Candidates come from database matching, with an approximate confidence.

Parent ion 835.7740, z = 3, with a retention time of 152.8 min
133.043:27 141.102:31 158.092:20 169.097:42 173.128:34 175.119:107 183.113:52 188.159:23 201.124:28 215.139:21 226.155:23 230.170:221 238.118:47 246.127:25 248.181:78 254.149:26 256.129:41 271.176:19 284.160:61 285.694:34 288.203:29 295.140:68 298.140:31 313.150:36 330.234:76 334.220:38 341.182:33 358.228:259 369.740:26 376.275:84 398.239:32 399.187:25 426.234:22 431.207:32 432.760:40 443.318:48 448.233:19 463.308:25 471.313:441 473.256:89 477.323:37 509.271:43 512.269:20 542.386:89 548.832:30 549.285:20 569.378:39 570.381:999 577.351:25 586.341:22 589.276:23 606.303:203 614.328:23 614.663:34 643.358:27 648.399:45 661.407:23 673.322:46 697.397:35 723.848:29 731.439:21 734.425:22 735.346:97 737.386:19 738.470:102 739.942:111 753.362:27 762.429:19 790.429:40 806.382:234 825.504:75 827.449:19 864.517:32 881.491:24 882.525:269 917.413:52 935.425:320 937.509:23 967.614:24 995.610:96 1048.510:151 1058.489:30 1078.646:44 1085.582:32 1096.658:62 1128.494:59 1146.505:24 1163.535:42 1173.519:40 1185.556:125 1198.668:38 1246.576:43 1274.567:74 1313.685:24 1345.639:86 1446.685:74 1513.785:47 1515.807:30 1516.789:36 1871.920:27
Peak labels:
ion	m/z
y1 +R	175.119
y2 +L	288.203
y3 +C[Carbamidomethyl]	448.233
y4 +T	549.285
y5 +G	606.303
y6 +E	735.346
y7 +A	806.382
y8 +E	935.425
y9 +L	1048.510
y10 +D	1163.535
b1 +[TMT6plex]-Q	358.228
b2 +L	471.313
b3 +V	570.381
b5 +PA	738.470
b6 +S	825.504
b7 +G	882.525
b8 +L	995.610
b9 +T	1096.658
y1-17	158.092
y2-17	271.176
y3-17	431.207
y5-17	589.276
y5-17^2+	295.140
y8-18	917.413
y10-17	1146.505
y11-64	1246.576
y12-64	1345.639
y13-64	1446.685
y18-64	1871.920
b7-18	864.517
b9-18	1078.646
a1	330.234
a2	443.318
a3	542.386
a8	967.614
internal PA-28	141.102
internal PA	169.097
internal TV-28	173.128
internal TV-18	183.113
internal TV	201.124
internal LT	215.139
internal PAS-18	238.118
internal PAS	256.129
internal PASG	313.150
internal PASGL	426.234
immonium C(cam)	133.043
tag ion	230.170
Assignment: [TMT6plex]-QLVPASGLTVM[Oxidation]DLEAEGTC[Carbamidomethyl]LR [90%]
Modified residues: a TMT 6/10/11-plex tag on the N-terminus, oxidation on M11 and carbamidomethylation on C19 | Monoisotopic mass: 2504.2818 Da | Intensity explained: 71% | Bonds covered: 18 of 20 | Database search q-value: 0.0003 | Measured neutral mass: 2504.300 Da

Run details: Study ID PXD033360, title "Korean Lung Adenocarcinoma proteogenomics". Organism of origin: Homo sapiens. The sample: material: lung tissue; clinical group: never-smoker lung adenocarcinoma without EGFR or ALK alteration; extract: tryptic peptides, high-pH reversed-phase fraction, global proteome; fraction: 19. Proteins were proteolysed with trypsin. Mass spectrometer: Q Exactive. Fragmentation method: HCD.